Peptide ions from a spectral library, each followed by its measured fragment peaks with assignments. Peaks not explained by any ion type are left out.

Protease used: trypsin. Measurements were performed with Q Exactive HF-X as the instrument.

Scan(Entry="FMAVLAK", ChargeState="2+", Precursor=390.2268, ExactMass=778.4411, msms={104.053: (4, "imm. M"), 120.081: (100, "imm. F"), 129.102: (22, "y1-H2O"), 130.086: (12, "y1-NH3"), 143.117: (4, "int. AV-CO"), 147.112: (28, "y1"), 157.133: (2, "int. LA-CO"), 171.112: (11, "int. AV"), 185.128: (2, "int. LA"), 185.164: (1, "int. VL-CO"), 200.139: (4, "y2-H2O"), 203.085: (7, "int. MA"), 213.159: (2, "int. VL"), 218.149: (27, "y2"), 251.121: (39, "a2"), 279.115: (6, "b2"), 284.196: (18, "int. AVL"), 302.152: (12, "int. MAV"), 331.233: (22, "y3"), 350.153: (3, "b3"), 355.233: (5, "int. AVLA"), 415.235: (3, "int. MAVL"), 430.301: (7, "y4"), 501.338: (33, "y5"), 632.378: (16, "y6")})
Reliability: 0.99

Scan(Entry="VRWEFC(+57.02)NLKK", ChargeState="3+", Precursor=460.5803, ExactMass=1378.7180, msms={102.055: (5, "imm. E"), 120.081: (51, "b2-NH3²⁺"), 129.102: (100, "y1-H2O"), 130.086: (13, "y1-NH3"), 133.043: (12, "imm. C(cam)"), 147.113: (19, "y1"), 159.091: (5, "imm. W"), 239.150: (9, "b2-NH3"), 256.177: (8, "b2"), 275.207: (6, "y2"), 388.291: (3, "y3"), 502.334: (5, "y4"), 543.304: (7, "a4"), 571.297: (26, "b4"), 662.365: (7, "y5"), 718.368: (10, "b5"), 992.438: (3, "b7")})
Reliability: 0.99